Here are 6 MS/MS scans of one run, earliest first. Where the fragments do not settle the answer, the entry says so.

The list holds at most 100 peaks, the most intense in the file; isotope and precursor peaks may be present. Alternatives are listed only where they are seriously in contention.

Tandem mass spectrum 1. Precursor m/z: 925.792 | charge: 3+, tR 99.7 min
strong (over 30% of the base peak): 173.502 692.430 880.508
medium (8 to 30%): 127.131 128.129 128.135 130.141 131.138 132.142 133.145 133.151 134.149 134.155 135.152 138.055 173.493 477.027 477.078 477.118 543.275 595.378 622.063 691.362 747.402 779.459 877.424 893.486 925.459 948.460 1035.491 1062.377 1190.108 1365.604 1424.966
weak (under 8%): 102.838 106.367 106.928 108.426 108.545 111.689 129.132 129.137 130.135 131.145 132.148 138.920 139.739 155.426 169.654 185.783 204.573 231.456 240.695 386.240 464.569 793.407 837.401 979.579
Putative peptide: (tmtpro)-Q(deam)QEGEASSQDMTAQVTSPSGK(tmtpro), 0.65 / (tmtpro)-QQ(deam)EGEASSQDMTAQVTSPSGK(tmtpro), 0.30
Fragment annotation (first sequence): reporter ion = 127.131 | reporter ion = 128.129 | reporter ion = 128.135 | reporter ion = 129.132 | reporter ion = 129.137 | reporter ion = 130.135 | reporter ion = 130.141 | reporter ion = 131.138 | reporter ion = 131.145 | reporter ion = 132.142 | reporter ion = 132.148 | reporter ion = 133.145 | reporter ion = 133.151 | reporter ion = 134.149 | reporter ion = 134.155 | reporter ion = 135.152 | y3 = 595.378 | b3 = 691.362 | y4 = 692.430 | y5 = 779.459 | b5 = 877.424 | y6 = 880.508 | b6 = 948.460 | y7 = 979.579 | b7 = 1035.491 | b10 = 1365.604

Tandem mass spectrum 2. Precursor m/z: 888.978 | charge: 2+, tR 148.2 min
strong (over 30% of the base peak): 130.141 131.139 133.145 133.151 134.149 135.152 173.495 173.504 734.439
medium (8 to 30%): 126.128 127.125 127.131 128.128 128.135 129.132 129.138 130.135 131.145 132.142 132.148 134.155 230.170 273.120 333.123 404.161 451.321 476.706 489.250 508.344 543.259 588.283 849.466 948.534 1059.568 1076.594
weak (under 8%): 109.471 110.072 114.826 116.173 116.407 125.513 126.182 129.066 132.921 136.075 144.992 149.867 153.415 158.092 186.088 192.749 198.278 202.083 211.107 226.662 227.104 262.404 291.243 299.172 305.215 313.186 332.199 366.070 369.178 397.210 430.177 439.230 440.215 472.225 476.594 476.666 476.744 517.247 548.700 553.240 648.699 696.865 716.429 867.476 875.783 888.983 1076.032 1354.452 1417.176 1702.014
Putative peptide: MSNALAIQVDPEGK(tmtpro), 0.99
Modified residues: a TMTpro tag on K14; Calculated mass: 1775.9412 Da; Order not shown by the fragments: M1-N3, P11-E12
Fragment annotation: reporter ion = 126.128 | reporter ion = 127.125 | reporter ion = 127.131 | reporter ion = 128.128 | reporter ion = 128.135 | reporter ion = 129.132 | reporter ion = 129.138 | reporter ion = 130.135 | reporter ion = 130.141 | reporter ion = 131.139 | reporter ion = 131.145 | reporter ion = 132.142 | reporter ion = 132.148 | reporter ion = 133.145 | reporter ion = 133.151 | reporter ion = 134.149 | reporter ion = 134.155 | reporter ion = 135.152 | internal-NA-CO = 158.092 | internal-NA = 186.088 | internal-SN = 202.083 | internal-PE = 227.104 | internal-SNA = 273.120 | internal-NAL = 299.172 | whole tag = 305.215 | internal-AIQ = 313.186 | b3 = 333.123 | b4 = 404.161 | internal-QVDP = 440.215 | y1 = 451.321 | a5 = 489.250 | y2 = 508.344 | b5 = 517.247 | b6 = 588.283 | y4-H2O = 716.429 | y4 = 734.439 | y5 = 849.466 | precursor^2 = 888.983 | y6 = 948.534 | y7-NH3 = 1059.568 | y7 = 1076.594

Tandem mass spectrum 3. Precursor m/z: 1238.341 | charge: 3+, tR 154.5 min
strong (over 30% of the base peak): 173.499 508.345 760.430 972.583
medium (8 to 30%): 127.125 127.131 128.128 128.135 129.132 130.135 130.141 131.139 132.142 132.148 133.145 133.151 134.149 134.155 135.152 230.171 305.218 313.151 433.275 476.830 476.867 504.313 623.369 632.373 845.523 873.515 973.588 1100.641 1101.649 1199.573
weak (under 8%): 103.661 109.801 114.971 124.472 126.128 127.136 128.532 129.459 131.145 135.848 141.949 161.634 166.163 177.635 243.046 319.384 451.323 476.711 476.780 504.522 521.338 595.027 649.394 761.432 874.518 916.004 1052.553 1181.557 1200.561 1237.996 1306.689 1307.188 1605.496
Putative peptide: (tmtpro)-QAQQIVQPQSPVAVSQSK(tmtpro)PGC(cam)FDN(deam)GK(tmtpro) with an M+1 precursor, 0.90
Modified residues: a TMTpro tag on the N-terminus, a TMTpro tag on K18, carbamidomethylation on C21, deamidation on N24 and a TMTpro tag on K26; Calculated mass: 3710.9872 Da; Order not shown by the fragments: P8-V12, A13-K18, P19-D23
Fragment annotation: reporter ion = 126.128 | reporter ion = 127.125 | reporter ion = 127.131 | reporter ion = 127.136 | reporter ion = 128.128 | reporter ion = 128.135 | reporter ion = 129.132 | reporter ion = 130.135 | reporter ion = 130.141 | reporter ion = 131.139 | reporter ion = 131.145 | reporter ion = 132.142 | reporter ion = 132.148 | reporter ion = 133.145 | reporter ion = 133.151 | reporter ion = 134.149 | reporter ion = 134.155 | reporter ion = 135.152 | whole tag = 305.218 | internal-PQS = 313.151 | b1 = 433.275 | y1 = 451.323 | b2 = 504.313 | y2 = 508.345 | y3 = 623.369 | b3 = 632.373 | b4 = 760.430 | b4+i = 761.432 | a5 = 845.523 | b5 = 873.515 | b5+i = 874.518 | b6 = 972.583 | b6+i = 973.588 | y14^2 = 1052.553 | b7 = 1100.641 | b7+i = 1101.649 | y8-H2O = 1181.557 | y8 = 1199.573 | y19^2 = 1306.689 | y19^2+i = 1307.188

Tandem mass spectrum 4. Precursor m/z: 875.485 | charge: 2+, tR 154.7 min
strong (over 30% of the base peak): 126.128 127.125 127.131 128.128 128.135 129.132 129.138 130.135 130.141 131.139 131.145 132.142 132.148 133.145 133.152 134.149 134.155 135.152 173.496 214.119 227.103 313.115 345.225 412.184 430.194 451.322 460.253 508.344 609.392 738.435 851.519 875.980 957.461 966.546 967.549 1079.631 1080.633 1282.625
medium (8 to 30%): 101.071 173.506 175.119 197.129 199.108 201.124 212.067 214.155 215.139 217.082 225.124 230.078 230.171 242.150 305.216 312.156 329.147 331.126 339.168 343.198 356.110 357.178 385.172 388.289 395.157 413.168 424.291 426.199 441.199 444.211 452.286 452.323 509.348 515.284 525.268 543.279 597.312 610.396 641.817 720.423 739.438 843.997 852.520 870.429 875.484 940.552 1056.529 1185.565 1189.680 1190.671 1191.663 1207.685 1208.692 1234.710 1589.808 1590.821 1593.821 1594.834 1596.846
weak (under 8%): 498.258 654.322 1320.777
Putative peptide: VNDTIQIDLETGK(tmtpro), 0.99
Modified residues: a TMTpro tag on K13; Calculated mass: 1748.9481 Da; Order not shown by the fragments: V1-N2
Fragment annotation: immonium Q = 101.071 | reporter ion = 126.128 | reporter ion = 127.125 | reporter ion = 127.131 | reporter ion = 128.128 | reporter ion = 128.135 | reporter ion = 129.132 | reporter ion = 129.138 | reporter ion = 130.135 | reporter ion = 130.141 | reporter ion = 131.139 | reporter ion = 131.145 | reporter ion = 132.142 | reporter ion = 132.148 | reporter ion = 133.145 | reporter ion = 133.152 | reporter ion = 134.149 | reporter ion = 134.155 | reporter ion = 135.152 | internal-TI-H2O = 197.129 | b2 = 214.119 | internal-IQ-CO = 214.155 | internal-TI = 215.139 | internal-DT = 217.082 | internal-ND = 230.078 | internal-IQ = 242.150 | whole tag = 305.216 | internal-NDT-H2O = 313.115 | b3 = 329.147 | internal-NDT = 331.126 | internal-TIQ = 343.198 | internal-QID = 357.178 | b4-H2O = 412.184 | b4-NH3 = 413.168 | b4 = 430.194 | internal-NDTI = 444.211 | y1 = 451.322 | y1+i = 452.323 | y2 = 508.344 | y2+i = 509.348 | a5 = 515.284 | b5-H2O = 525.268 | b5 = 543.279 | y3 = 609.392 | y3+i = 610.396 | y4-H2O = 720.423 | y4 = 738.435 | y4+i = 739.438 | y5 = 851.519 | y5+i = 852.520 | precursor^2 = 875.484 | y6 = 966.546 | y6+i = 967.549 | y7 = 1079.631 | y7+i = 1080.633 | y8-H2O = 1189.680 | y8-NH3 = 1190.671 | y8 = 1207.685 | y8+i = 1208.692 | b12-NH3 = 1282.625 | y9 = 1320.777

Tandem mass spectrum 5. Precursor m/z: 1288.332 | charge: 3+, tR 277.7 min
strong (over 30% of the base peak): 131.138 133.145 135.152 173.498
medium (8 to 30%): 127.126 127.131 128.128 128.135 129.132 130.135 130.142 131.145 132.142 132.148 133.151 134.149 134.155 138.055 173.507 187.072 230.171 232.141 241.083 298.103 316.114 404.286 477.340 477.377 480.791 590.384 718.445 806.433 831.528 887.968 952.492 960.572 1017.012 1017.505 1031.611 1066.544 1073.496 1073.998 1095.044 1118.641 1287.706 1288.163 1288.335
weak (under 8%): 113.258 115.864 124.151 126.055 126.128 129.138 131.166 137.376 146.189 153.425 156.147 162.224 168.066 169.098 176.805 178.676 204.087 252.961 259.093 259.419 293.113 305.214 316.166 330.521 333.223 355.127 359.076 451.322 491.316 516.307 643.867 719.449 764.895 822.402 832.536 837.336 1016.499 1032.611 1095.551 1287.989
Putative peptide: (tmtpro)-VSVQLEASPAFLAVPEK(tmtpro)EQETYC(cam)IC(cam)GN(deam)GR with an M+1 precursor, 0.90
Modified residues: a TMTpro tag on the N-terminus, a TMTpro tag on K17, carbamidomethylation on C23, carbamidomethylation on C25 and deamidation on N27; Calculated mass: 3860.9574 Da; Order not shown by the fragments: P9-V14, P15-Y22, C23-N27, G28-R29
Fragment annotation: reporter ion = 126.128 | reporter ion = 127.126 | reporter ion = 127.131 | reporter ion = 128.128 | reporter ion = 128.135 | reporter ion = 129.132 | reporter ion = 129.138 | reporter ion = 130.135 | reporter ion = 130.142 | reporter ion = 131.138 | reporter ion = 131.145 | reporter ion = 132.142 | reporter ion = 132.148 | reporter ion = 133.145 | reporter ion = 133.151 | reporter ion = 134.149 | reporter ion = 134.155 | reporter ion = 135.152 | y2 = 232.141 | whole tag = 305.214 | internal-PAF = 316.166 | b1 = 404.286 | b2 = 491.316 | b3 = 590.384 | b4 = 718.445 | b4+i = 719.449 | b5 = 831.528 | b5+i = 832.536 | y7 = 837.336 | b6 = 960.572 | b7 = 1031.611 | b7+i = 1032.611 | y15^2 = 1073.496 | y15^2+i = 1073.998 | b8 = 1118.641 | precursor^3 = 1287.989

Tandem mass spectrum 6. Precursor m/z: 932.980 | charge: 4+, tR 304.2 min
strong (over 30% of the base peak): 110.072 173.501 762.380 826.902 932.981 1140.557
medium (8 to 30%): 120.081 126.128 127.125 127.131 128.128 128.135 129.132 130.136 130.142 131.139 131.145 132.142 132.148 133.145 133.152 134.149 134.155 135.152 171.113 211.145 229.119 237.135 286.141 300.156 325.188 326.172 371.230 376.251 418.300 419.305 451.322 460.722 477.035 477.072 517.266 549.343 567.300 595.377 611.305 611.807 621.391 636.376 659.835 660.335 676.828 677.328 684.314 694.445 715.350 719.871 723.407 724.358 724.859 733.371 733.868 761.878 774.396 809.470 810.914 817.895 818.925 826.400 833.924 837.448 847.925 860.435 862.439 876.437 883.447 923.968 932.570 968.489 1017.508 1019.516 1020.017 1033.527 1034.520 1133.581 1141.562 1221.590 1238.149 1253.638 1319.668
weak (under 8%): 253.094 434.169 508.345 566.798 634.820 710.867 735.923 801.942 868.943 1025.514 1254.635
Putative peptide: (tmtpro)-LMSSNSTDLPLNIEC(cam)FMN(deam)DK(tmtpro)DVSGK(tmtpro), 0.55 / (tmtpro)-LMSSNSTDLPLN(deam)IEC(cam)FMNDK(tmtpro)DVSGK(tmtpro), 0.30 / (tmtpro)-LMSSNSTDLPLNIEC(cam)FMNDK(tmtpro)DVSGK(tmtpro) with an M+1 precursor, 0.05
Fragment annotation (first sequence): immonium F = 120.081 | reporter ion = 126.128 | reporter ion = 127.125 | reporter ion = 127.131 | reporter ion = 128.128 | reporter ion = 128.135 | reporter ion = 129.132 | reporter ion = 130.136 | reporter ion = 130.142 | reporter ion = 131.139 | reporter ion = 131.145 | reporter ion = 132.142 | reporter ion = 132.148 | reporter ion = 133.145 | reporter ion = 133.152 | reporter ion = 134.149 | reporter ion = 134.155 | reporter ion = 135.152 | b1 = 418.300 | y1 = 451.322 | y2 = 508.345 | b2 = 549.343 | y3 = 595.377 | y6^2 = 621.391 | b3 = 636.376 | y4 = 694.445 | b4 = 723.407 | y9^2 = 801.942 | y5 = 809.470 | b5 = 837.448 | precursor^4 = 932.981 | b7 = 1025.514 | y14^2 = 1133.581 | b8 = 1140.557 | b8+i = 1141.562 | b9 = 1253.638 | b9+i = 1254.635

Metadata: Sampled organism(s): Mus musculus. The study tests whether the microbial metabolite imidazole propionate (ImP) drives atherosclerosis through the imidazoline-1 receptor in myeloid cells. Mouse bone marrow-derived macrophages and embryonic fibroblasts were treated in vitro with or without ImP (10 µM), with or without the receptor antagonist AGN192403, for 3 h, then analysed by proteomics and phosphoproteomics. Digest: trypsin. The spectra come from Orbitrap Fusion, and fragmentation was by HCD.